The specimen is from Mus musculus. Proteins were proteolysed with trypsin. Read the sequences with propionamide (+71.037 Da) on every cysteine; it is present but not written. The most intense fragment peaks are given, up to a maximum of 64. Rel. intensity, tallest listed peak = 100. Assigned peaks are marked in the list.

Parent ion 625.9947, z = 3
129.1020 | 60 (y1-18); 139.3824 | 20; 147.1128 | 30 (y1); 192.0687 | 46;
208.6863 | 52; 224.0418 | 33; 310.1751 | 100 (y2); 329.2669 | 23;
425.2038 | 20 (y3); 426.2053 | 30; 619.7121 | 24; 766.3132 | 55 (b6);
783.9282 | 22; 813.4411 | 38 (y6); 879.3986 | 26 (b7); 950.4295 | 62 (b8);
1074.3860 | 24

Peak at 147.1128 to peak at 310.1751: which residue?
Peak-to-peak difference 163.0623; matches tyrosine (Y), residue mass 163.0633.

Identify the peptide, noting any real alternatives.
YGREEMLALFLKDYK
Certainty: 99%

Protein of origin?
GRB10-interacting GYF protein 2 (Gigyf2, Q6Y7W8), residues 43 to 57.

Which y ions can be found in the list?
y1, y2, y3 and y6.

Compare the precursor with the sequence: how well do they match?
The expected m/z is 625.9940, making the error +1.2 ppm.